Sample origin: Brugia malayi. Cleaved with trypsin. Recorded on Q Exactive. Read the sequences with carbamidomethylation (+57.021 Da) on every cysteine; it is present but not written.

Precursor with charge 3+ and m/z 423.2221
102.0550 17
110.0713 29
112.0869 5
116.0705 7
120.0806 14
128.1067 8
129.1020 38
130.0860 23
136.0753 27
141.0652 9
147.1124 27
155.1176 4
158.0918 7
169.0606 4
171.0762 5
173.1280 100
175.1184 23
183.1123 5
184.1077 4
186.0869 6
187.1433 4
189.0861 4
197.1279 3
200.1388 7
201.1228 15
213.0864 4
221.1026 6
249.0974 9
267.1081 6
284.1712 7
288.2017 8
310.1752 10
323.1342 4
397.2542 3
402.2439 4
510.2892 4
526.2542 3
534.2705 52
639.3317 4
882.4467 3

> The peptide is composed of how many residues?
It contains 11 residues.

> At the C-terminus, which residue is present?
It is lysine (K).

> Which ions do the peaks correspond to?
y1+ +K 147.1124
y2+ +Y 310.1752
y4+ +TV 510.2892
y5+ +E 639.3317
y7+ +DK 882.4467
y9++ +AN 534.2705
b2+ +SI 201.1228
y1-H2O+ 129.1020
y1-NH3+ 130.0860
b2-H2O+ 183.1123
a2+ 173.1280
int. AN-CO 158.0918
int. AN 186.0869
imm. E 102.0550
imm. Y 136.0753

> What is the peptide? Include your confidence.
SIANDKETVYK [high]

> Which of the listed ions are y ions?
y1, y2, y4, y5, y7 and y9.

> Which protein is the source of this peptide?
BMA-LMN-1, isoform c (Bma-lmn-1, A0A1I9G628), residues 504 to 514.